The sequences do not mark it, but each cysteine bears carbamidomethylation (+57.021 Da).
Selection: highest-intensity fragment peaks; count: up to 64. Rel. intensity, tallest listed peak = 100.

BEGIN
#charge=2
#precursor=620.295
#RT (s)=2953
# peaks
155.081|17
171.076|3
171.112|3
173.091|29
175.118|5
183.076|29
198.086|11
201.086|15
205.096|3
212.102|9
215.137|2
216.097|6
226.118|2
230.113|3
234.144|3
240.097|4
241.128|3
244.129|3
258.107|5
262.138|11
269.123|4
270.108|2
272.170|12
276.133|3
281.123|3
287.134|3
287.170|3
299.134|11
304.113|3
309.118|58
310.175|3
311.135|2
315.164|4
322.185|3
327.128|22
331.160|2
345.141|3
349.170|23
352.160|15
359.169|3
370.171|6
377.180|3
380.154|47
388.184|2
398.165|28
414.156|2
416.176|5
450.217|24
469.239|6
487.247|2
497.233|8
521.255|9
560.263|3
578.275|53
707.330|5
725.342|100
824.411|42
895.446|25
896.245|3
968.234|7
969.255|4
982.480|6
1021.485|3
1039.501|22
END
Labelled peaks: y2 (262.138), y3 (349.170), y4 (450.217), y5 (521.255), y6 (578.275), y7 (725.342), y8 (824.411), y9 (895.446), y10 (982.480), y11 (1039.501), b2 (201.086), b3 (258.107), b4 (345.141), b5 (416.176), y2-H2O (244.129), y3-H2O (331.160), y6-H2O (560.263), y7-H2O (707.330), y11-H2O (1021.485), b2-H2O (183.076), b3-H2O (240.097), b4-H2O (327.128), b5-H2O (398.165), b6-H2O (497.233), a2 (173.091), a3 (230.113), a5 (388.184), AV internal (171.112), AGS-H2O internal (198.086), FG internal (205.096), AGS internal (216.097), FGA internal (276.133), AGSA internal (287.134), TSD internal (304.113), GSAV internal (315.164), FGAT internal (377.180)
Candidate peptides:
1. EAGSAVFGATSDK: firm
Mods: none
Molecular formula: C52H82N14O21
Theoretical neutral mass: 1238.5779 Da
Bonds covered: 10 of 12
Observed mass: 1238.575 Da
Residues the ladder does not order: E1-A2, D12-K13

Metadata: Protease: trypsin. The measurements were made on Q Exactive.